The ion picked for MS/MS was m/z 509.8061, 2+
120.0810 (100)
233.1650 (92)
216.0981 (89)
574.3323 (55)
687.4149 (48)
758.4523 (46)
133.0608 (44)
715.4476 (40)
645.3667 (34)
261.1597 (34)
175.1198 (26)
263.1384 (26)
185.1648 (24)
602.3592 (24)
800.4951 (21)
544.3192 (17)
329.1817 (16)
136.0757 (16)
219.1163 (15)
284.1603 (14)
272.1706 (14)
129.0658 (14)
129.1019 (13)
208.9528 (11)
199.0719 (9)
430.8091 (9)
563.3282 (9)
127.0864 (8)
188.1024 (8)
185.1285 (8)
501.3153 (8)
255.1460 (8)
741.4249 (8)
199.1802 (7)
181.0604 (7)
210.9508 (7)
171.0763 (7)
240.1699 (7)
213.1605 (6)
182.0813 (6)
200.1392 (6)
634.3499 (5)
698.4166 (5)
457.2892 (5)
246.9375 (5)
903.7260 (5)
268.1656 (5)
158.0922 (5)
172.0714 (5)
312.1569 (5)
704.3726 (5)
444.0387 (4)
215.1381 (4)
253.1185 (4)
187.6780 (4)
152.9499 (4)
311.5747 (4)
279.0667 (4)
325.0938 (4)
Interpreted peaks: y1 (175.1198), y2 (272.1706), y4 (544.3192), y5 (645.3667), y6 (758.4523), b2 (261.1597), y1-NH3 (158.0922), y2-NH3 (255.1460), y6-NH3 (741.4249), a2 (233.1650), imm(F) (120.0810)
Best match: FLLTTK[+43.0058]PR
Assignment confidence: 0.90
Mass error: +0.5 ppm
Matched intensity: 37%
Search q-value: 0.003
Neutral mass: 1017.598 Da
Residues whose order the peaks leave open: F1-L2, T5-K6

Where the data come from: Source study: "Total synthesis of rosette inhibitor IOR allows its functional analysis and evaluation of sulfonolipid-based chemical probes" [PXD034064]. Peptides were produced with trypsin as the protease.